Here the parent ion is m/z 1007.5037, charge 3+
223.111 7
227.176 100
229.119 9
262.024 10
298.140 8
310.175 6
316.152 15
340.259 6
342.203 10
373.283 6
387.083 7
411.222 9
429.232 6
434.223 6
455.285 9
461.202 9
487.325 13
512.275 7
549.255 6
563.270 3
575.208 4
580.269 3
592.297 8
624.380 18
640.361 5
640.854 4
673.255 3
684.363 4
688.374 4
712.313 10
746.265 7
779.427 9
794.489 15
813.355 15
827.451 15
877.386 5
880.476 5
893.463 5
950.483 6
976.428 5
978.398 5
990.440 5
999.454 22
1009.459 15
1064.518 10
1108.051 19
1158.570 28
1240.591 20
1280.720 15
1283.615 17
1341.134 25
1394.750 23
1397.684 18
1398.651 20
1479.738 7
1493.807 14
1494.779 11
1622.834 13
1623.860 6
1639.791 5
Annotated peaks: y3 373.283 | y4 487.325 | y5 624.380 | y7 794.489 | y11++ 640.361 | y12 1394.750 | y13 1493.807 | y14 1622.834 | y16++ 950.483 | y18++ 1064.518 | y19++ 1108.051 | y20++ 1158.570 | y22++ 1283.615 | y23++ 1341.134 | y24++ 1397.684 | b2 227.176 | b3 340.259 | b4 455.285 | b8 893.463 | b12 1398.651 | int(LD) 229.119 | int(LDS-H2O) 298.140 | int(LDS) 316.152 | int(LLD) 342.203 | int(LLDS) 429.232
Best match: LLLDSYTSNNNYEVDENNKGIHNLLK [secure, 99%]
Share of listed intensity explained: 60% | Precursor neutral mass: 3019.489 Da

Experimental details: Biological source: Plasmodium falciparum 3D7. Conditions of this sample: strain: 3D7. The digesting enzyme was trypsin. For these measurements the instrument was Q Exactive HF-X and fragmentation was done by HCD.